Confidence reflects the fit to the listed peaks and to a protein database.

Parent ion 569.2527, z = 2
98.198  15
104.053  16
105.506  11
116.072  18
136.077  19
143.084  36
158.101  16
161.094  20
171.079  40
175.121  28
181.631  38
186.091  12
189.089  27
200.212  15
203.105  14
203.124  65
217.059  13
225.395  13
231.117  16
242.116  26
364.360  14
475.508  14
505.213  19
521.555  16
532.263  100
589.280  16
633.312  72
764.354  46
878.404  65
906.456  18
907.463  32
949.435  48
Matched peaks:
imm(M): 104.053
a2: 161.094
b2-H2O: 171.079
y1: 175.121
int. AN: 186.091
b2: 189.089
b3-H2O: 242.116
b5: 505.213
y4: 532.263
y5: 633.312
y6: 764.354
y7: 878.404
y8: 949.435
Interpretation: STANMTPMER [99%]
Precursor error: -4.0 ppm | Matched intensity: 57% | Precursor neutral mass: 1136.491 Da | Order not shown by the fragments: S1-T2, P7-E9

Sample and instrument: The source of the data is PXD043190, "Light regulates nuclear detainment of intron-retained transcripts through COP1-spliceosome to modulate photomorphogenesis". Material from Arabidopsis thaliana was analysed. Experimental condition: genotype: DCS3 overexpression (HA tag); treatment: immunoprecipitation bait DCS3 (HA tag). Enzyme: trypsin. The instrument was Orbitrap Fusion, and the fragmentation method was HCD.